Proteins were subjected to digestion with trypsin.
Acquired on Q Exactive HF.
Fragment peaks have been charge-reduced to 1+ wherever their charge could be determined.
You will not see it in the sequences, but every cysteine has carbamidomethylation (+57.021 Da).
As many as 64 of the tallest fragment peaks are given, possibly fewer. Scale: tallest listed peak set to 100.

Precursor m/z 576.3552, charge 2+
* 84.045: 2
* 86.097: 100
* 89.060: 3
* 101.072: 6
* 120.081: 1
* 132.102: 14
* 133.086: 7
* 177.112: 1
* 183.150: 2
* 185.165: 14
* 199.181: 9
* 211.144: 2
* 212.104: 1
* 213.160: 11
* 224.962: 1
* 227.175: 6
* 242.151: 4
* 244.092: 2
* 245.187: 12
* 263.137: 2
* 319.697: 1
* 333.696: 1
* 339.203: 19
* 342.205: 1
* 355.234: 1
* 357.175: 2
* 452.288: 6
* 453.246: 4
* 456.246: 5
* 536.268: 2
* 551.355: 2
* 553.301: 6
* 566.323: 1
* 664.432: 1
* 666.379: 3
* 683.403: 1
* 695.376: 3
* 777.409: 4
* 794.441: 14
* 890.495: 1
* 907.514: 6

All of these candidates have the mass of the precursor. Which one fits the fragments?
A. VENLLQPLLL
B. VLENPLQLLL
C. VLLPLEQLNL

B, namely VLENPLQLLL.

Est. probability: 99%
Assigned peaks: 86.10 imm L/I; 339.20 int(PLQ); 132.10 y1; 794.44 b7; 185.17 a2; 245.19 y2; 213.16 b2; 101.07 imm Q; 907.51 b8; 452.29 int(PLQL); 227.18 y2-H2O; 553.30 b5; 456.25 b4; 777.41 b7-NH3; 242.15 int(LQ); 453.25 int(NPLQ); 666.38 b6; 244.09 int(EN); 183.15 int(PL-CO); 84.05 imm E-H2O; 357.18 int(LEN); 536.27 b5-NH3; 211.14 int(PL); 890.50 b8-NH3; 355.23 int(LQL); 342.21 b3; 212.10 int(NP)